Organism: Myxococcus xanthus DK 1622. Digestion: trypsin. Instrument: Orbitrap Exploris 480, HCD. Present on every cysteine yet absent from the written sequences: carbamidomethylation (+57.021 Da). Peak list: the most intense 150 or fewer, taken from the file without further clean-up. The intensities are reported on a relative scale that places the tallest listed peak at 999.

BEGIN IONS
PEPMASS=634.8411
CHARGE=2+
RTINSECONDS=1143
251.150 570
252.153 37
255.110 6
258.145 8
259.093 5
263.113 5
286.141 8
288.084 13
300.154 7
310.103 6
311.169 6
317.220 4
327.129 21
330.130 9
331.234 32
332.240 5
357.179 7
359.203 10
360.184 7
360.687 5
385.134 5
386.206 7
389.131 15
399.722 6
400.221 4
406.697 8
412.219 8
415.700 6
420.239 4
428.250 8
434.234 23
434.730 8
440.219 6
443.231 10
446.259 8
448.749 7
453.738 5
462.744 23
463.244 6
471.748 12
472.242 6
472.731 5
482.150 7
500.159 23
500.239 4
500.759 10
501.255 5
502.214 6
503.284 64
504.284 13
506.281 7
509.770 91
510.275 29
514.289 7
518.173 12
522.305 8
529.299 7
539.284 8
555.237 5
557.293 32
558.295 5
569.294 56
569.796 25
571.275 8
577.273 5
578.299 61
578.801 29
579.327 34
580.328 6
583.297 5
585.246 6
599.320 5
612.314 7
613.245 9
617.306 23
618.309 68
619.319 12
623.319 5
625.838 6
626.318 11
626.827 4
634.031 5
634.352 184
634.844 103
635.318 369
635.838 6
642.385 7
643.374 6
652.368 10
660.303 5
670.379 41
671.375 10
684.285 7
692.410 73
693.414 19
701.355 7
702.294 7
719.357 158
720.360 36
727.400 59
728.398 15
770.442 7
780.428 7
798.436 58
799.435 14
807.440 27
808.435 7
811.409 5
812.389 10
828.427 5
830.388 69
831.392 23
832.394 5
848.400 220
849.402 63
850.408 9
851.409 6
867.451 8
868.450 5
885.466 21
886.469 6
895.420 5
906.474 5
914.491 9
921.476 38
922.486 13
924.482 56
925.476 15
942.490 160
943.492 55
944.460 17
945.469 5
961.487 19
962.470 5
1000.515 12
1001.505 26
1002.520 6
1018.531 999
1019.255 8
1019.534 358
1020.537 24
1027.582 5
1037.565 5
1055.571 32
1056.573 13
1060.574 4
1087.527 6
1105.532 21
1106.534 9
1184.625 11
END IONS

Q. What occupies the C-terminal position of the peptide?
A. Arginine, R.

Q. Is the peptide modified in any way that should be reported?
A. The answer is no.

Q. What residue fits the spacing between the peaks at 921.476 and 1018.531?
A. Observed 97.055, residue mass 97.053, matched to proline (P).

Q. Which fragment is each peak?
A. 522.305 [y4], 579.327 [y5 +G], 692.410 [y6 +L], 807.440 [y7 +D], 921.476 [y8 +N], 1018.531 [y9 +P], 509.770 [y9^2+], 578.299 [y10^2+ +H], 251.150 [b2 +LH], 577.273 [b5 +PND], 1000.515 [y9-H2O], 1001.505 [y9-NH3], 500.759 [y9-H2O^2+], 569.294 [y10-H2O^2+], 625.838 [p-H2O^2+], 634.844 [p^2+], 286.141 [internal-DLG], 327.129 [internal-PND], 660.303 [internal-PNDLGY], 252.153 [b2 isotope], 510.275 [y9^2+ isotope], 569.796 [y10-H2O^2+ isotope], 578.801 [y10^2+ isotope], 580.328 [y5 isotope], 693.414 [y6 isotope], 922.486 [y8 isotope], 1019.534 [y9 isotope], 1020.537 [y9 2nd isotope]

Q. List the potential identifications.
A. LHPNDLGYIAR
Conf.: very high
Probably mixed in: KVAEEIGASGIETDGDIAK, charge 3, m/z 634.99; its peaks: 331.234 [y3], 428.250 [b4], 446.259 [y4], 503.284 [y5], 557.293 [b5], 618.309 [y6], 670.379 [b6], 719.357 [y7], 727.400 [b7], 798.436 [b8], 848.400 [y8], 885.466 [b9], 942.490 [b10], 961.487 [y9], 1055.571 [b11], 1105.532 [y11], 1184.625 [b12]